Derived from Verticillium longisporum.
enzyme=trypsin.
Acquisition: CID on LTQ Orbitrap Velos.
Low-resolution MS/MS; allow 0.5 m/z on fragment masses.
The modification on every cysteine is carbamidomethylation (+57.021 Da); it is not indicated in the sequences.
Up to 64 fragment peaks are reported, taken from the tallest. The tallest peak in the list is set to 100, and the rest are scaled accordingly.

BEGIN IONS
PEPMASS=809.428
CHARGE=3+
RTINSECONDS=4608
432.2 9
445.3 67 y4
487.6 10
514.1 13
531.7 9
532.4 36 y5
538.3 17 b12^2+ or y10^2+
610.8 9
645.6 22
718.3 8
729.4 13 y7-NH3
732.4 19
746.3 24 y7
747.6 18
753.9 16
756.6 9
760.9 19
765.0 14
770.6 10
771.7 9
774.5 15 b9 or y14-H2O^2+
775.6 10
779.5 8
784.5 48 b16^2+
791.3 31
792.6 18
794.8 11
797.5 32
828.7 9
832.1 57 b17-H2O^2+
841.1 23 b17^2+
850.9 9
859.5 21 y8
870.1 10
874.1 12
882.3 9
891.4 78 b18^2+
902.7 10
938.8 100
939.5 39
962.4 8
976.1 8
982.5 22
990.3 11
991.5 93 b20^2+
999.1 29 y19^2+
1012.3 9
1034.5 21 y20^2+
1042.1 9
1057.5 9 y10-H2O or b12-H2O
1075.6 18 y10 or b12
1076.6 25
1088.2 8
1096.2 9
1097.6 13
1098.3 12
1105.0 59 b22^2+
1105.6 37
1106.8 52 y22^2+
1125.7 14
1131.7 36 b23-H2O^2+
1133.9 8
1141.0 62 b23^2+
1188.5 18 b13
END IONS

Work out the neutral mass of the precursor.
Result 2425.262 Da; calc: (m/z − 1.00728) × 3.

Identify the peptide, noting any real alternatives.
TISGATGSVSDVIYDTITLSNIAK [99%]

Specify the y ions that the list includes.
y4, y5, y7, y8, y19, y20 and y22.